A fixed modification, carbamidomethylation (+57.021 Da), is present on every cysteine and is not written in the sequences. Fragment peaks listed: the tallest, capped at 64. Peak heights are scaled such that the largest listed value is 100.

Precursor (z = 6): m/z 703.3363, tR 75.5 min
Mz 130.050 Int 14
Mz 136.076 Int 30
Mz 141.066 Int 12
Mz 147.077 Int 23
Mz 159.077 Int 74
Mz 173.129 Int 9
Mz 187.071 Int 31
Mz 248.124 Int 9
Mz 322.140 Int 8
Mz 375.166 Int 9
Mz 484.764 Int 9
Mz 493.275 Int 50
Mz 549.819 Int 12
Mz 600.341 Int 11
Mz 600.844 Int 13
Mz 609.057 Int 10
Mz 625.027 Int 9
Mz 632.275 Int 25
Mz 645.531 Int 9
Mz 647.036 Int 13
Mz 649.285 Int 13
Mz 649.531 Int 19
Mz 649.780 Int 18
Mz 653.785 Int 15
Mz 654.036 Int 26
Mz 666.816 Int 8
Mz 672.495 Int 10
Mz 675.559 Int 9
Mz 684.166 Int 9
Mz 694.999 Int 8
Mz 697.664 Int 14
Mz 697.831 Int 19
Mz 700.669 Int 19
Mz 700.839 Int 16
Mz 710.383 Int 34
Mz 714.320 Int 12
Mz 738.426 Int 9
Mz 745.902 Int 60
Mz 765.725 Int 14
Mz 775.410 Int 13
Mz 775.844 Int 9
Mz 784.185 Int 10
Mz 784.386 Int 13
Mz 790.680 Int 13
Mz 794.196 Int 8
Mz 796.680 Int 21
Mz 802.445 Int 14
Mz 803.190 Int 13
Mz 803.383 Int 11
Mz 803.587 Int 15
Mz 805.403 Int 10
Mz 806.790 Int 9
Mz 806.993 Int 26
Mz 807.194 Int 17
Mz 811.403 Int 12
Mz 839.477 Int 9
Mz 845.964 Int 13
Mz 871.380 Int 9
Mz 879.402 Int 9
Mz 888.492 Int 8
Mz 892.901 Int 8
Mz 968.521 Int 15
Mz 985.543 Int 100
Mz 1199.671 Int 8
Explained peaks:
| m/z | ion |
|---|---|
| 147.077 | y1 +Q |
| 248.124 | y2 +T |
| 775.410 | y6 |
| 888.492 | y7 +L |
| 985.543 | y8 +P |
| 493.275 | y8(2+) |
| 549.819 | y9(2+) +L |
| 1199.671 | y10 +T |
| 600.341 | y10(2+) |
| 710.383 | y12(2+) +GY |
| 745.902 | y13(2+) +A |
| 802.445 | y14(2+) +L |
| 845.964 | y15(2+) +S |
| 684.166 | y35(6+) |
| 187.071 | b2 +DA |
| 892.901 | b15(2+) |
| 796.680 | b20(3+) |
| 871.380 | b22(3+) +HS |
| 130.050 | y1-17 |
| 968.521 | y8-17 |
| 484.764 | y8-17(2+) |
| 159.077 | a2 |
| 322.140 | int. GYT |
| 738.426 | int. PLQRKD |
| 136.076 | imm Y |
| 600.844 | y10(2+)+i |
Likeliest peptide: DANDM(+15.99)FRKNEEVYGVHSTYDHSLAGYTLPLQRKDTQ (0.90)
Molecular formula: C182H276N52O62S
Matched intensity: 55%
Bonds covered: 15 of 35
Protein's organism: Trichoplusia ni
Residues whose order the peaks leave open: N3-V15, H16-D20, G25-Y26, Q31-D34

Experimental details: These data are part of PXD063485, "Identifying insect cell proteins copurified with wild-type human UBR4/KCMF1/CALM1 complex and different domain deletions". Species of origin: Trichoplusia ni. Sample details: strain: High Five cells; material: purified recombinant human UBR4/KCMF1/CALM1 complex with copurified insect proteins; extract: HisTrap affinity and size-exclusion purification. The digest was prepared with Asp-N. Which instrument and fragmentation? Orbitrap Exploris 480 and HCD.